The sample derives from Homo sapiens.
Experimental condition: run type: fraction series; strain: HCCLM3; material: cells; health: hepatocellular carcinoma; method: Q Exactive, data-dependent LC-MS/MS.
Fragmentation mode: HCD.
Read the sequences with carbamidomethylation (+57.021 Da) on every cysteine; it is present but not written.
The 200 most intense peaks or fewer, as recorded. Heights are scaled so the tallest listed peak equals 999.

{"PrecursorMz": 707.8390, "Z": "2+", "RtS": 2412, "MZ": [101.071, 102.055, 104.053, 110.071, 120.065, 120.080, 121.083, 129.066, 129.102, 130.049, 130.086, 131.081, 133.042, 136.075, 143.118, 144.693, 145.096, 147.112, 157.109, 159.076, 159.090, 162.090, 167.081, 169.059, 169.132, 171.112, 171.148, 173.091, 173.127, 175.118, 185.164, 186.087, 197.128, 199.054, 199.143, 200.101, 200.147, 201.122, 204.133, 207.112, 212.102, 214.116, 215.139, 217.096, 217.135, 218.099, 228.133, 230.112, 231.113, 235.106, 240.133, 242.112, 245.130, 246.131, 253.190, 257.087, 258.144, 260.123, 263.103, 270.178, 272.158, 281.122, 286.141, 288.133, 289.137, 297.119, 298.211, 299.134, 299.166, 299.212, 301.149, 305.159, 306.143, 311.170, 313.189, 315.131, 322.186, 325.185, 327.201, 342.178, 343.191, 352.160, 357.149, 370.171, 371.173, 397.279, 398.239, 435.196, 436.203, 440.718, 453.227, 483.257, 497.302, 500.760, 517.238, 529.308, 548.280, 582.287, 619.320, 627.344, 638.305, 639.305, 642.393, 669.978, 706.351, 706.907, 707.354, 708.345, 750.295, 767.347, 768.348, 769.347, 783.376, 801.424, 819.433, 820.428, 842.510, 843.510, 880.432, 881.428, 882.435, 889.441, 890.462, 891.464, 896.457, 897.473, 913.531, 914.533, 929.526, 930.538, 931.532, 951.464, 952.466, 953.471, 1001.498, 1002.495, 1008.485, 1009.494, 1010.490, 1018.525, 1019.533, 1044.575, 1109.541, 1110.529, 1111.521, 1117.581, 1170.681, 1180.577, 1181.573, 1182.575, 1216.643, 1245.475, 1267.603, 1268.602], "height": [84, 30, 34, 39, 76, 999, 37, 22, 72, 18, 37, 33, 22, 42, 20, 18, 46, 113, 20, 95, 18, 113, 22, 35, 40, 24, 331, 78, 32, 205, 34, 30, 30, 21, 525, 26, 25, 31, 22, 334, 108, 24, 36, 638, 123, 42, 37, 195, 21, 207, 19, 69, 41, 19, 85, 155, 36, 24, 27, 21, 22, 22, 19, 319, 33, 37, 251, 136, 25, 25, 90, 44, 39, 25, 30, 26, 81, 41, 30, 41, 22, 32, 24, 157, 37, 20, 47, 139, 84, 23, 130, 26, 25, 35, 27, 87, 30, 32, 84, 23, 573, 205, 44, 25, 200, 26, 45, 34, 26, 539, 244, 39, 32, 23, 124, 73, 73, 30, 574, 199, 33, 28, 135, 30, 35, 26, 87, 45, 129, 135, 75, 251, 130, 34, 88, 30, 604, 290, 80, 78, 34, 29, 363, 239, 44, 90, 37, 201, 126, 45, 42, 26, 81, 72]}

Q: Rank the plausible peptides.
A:
* FSATGALEGQMFR, 0.99

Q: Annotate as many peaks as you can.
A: y1 at 175.118, y2 at 322.186, y3 at 453.227, y5 at 638.305, y6 at 767.347, y7 at 880.432, y7(2+) at 440.718, y8 at 951.464, y9 at 1008.485, y10 at 1109.541, y11 at 1180.577, y12 at 1267.603, b2 at 235.106, b3 at 306.143, y1-H2O at 157.109, y2-NH3 at 305.159, b2-H2O at 217.096, b3-H2O at 288.133, b6-H2O at 517.238, a2 at 207.112, internal GA at 129.066, internal SA-CO at 131.081, internal AT-CO at 145.096, internal SA at 159.076, internal AT at 173.091, internal GQ at 186.087, internal ATG-H2O at 212.102, internal ATG at 230.112, internal SAT-H2O at 242.112, internal SAT at 260.123, internal EGQ-H2O at 297.119, internal ATGA at 301.149, internal EGQ at 315.131, imm. Q at 101.071, imm. E at 102.055, imm. M at 104.053, imm. F at 120.080, imm. F isotope at 121.083, b2-H2O isotope at 218.099, b3-H2O isotope at 289.137, y5 isotope at 639.305, y6 isotope at 768.348, y6 2nd isotope at 769.347, y7 isotope at 881.428, y7 2nd isotope at 882.435, y8 isotope at 952.466, y8 2nd isotope at 953.471, y9 isotope at 1009.494, y9 2nd isotope at 1010.490, y11 isotope at 1181.573, y11 2nd isotope at 1182.575, y12 isotope at 1268.602
Apparently also in the isolation window: VVVVQAISALCQK/2 at m/z 707.91, with y1 at 147.112, b2 at 199.143, b3 at 298.211, b4 at 397.279, y4 at 548.280, y5 at 619.320, y6 at 706.351, y7 at 819.433, y9 at 1018.525